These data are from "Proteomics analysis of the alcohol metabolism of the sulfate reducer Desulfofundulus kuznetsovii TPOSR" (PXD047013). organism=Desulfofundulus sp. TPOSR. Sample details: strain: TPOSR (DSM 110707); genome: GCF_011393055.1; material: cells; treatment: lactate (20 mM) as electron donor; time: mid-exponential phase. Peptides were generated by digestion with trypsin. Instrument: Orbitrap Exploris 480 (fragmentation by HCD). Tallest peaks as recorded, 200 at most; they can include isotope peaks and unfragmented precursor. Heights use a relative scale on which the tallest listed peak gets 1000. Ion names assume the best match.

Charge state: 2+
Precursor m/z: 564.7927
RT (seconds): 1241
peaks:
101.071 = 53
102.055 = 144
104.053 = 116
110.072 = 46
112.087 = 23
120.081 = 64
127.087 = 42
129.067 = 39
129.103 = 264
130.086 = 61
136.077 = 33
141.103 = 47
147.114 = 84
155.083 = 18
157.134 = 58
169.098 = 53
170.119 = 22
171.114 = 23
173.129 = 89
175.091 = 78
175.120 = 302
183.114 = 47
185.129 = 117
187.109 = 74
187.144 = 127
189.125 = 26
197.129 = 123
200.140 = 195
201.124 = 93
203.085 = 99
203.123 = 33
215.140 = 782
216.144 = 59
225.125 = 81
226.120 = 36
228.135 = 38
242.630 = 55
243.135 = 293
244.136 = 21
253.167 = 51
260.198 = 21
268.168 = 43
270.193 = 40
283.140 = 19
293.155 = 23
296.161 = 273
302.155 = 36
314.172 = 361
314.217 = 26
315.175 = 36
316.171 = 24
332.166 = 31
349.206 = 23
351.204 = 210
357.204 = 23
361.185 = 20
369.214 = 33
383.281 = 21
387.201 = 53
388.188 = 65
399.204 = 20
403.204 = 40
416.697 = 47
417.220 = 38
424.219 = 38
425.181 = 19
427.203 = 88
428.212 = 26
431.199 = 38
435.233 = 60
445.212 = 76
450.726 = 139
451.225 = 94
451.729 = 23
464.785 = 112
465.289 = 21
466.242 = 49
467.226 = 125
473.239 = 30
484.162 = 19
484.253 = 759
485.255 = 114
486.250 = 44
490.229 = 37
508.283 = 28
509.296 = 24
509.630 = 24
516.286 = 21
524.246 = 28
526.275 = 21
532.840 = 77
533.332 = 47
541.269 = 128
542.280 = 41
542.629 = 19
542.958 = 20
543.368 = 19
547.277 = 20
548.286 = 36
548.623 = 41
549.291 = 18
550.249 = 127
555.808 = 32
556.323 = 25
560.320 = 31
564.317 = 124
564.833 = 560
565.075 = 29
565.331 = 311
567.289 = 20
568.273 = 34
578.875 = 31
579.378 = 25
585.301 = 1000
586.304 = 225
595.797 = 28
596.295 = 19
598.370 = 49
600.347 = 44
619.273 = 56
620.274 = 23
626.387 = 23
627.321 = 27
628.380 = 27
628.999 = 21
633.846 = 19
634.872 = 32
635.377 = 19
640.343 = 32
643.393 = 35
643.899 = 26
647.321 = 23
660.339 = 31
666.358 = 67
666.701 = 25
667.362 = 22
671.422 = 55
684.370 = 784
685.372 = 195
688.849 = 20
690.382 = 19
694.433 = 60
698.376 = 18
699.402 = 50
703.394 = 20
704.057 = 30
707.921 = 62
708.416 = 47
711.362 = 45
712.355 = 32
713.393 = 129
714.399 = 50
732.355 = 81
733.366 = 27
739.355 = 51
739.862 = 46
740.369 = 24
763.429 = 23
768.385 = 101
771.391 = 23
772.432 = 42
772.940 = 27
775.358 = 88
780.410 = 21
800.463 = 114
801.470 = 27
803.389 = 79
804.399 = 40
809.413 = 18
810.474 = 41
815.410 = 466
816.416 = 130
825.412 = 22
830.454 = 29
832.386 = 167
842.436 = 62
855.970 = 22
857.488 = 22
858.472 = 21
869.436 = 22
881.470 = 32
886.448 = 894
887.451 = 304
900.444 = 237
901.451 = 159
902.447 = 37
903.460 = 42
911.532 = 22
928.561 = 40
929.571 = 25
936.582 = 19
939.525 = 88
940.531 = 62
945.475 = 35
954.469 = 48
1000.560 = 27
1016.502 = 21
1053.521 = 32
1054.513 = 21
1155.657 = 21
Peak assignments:
175.120 y(1)
387.201 y(3)
484.253 y(4)
585.301 y(5)
293.155 y(5)^2
684.370 y(6)
815.410 y(7)
886.448 y(8)
243.135 b(2)
314.172 b(3)
445.212 b(4)
954.469 b(9)
466.242 y(4)-H2O
467.226 y(4)-NH3
567.289 y(5)-H2O
568.273 y(5)-NH3
666.358 y(6)-H2O
399.204 y(7)-H2O^2
225.125 b(2)-H2O
296.161 b(3)-H2O
427.203 b(4)-H2O
526.275 b(5)-H2O
627.321 b(6)-H2O
102.055 a(1)
215.140 a(2)
417.220 a(4)
157.134 int. IA-CO
173.129 int. VT-CO
175.091 int. AM-CO
183.114 int. VT-H2O
185.129 int. IA
201.124 int. VT
203.085 int. AM
302.155 int. AMV
316.171 int. IAM
332.166 int. MVT
403.204 int. AMVT
104.053 imm(M)
112.087 imm(R-NH3)
216.144 a(2) 13C
244.136 b(2) 13C
315.175 b(3) 13C
485.255 y(4) 13C
586.304 y(5) 13C
667.362 y(6)-H2O 13C
685.372 y(6) 13C
816.416 y(7) 13C
887.451 y(8) 13C
ID: EIAMVTPPDR
Match probability: 99%
Mods: none | Calculated monoisotopic mass: 1127.5645 Da | Mass error: +5.6 ppm | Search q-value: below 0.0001 | From protein: Histidinol dehydrogenase (hisD, A0A1M6IUS5) | Observed mass: 1127.571 Da
Further peaks fit a co-eluting peptide: NLPALEEGER (2+), giving b(2) 228.135, y(3) 361.185, y(4) 490.229, y(5) 619.273, y(6) 732.355, y(7) 803.389, y(8) 900.444